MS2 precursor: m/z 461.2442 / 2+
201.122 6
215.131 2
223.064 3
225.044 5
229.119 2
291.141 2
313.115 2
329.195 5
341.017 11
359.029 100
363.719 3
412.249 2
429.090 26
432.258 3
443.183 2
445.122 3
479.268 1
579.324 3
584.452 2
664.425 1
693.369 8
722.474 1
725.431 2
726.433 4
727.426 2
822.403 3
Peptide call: VENFGK[+72.0211]R
Est. probability: 40%
Measured neutral mass: 920.474 Da
Ion assignments: 432.258 [y3] | 579.324 [y4] | 693.369 [y5] | 229.119 [b2] | 201.122 [a2]

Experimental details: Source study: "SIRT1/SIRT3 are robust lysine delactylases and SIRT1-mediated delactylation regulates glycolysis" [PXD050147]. Sample organism: Homo sapiens. The study asks whether the sirtuins SIRT1 and SIRT3 remove lysine lactylation (Kla) and which proteins they target. Proteins from wild-type, SIRT1 knockout and SIRT3 knockout HepG2 cells were digested, and lactylated or acetylated peptides were enriched with pan-specific antibodies and quantified. The sample was digested using trypsin. Mass spectrometer Q Exactive HF, fragmentation HCD.